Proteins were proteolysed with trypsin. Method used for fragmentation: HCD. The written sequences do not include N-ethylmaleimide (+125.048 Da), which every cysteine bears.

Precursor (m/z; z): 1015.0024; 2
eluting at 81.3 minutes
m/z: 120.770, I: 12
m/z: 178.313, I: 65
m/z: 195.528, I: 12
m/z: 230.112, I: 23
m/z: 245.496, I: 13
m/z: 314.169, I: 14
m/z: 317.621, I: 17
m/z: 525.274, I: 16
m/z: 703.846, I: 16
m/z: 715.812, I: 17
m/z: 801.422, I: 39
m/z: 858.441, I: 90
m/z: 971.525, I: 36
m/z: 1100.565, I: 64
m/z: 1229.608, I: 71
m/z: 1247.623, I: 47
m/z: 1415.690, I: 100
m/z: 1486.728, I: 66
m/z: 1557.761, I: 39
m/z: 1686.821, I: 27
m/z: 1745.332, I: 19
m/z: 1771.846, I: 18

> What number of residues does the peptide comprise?
It contains 19 residues.

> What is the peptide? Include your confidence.
SAALEAAWEELGGQEQALR (very strong)

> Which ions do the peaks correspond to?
[(230.112, "b3"), (314.169, "int ALE"), (801.422, "y7"), (858.441, "y8"), (971.525, "y9"), (1100.565, "y10"), (1229.608, "y11"), (1415.690, "y12"), (1486.728, "y13"), (1557.761, "y14")]

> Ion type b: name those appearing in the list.
b3.

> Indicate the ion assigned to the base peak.
The peak at m/z 1415.690 is the ion y12, which here means the last 12 residues (WEELGGQEQALR), charge 1+.

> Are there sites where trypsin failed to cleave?
No missed cleavages.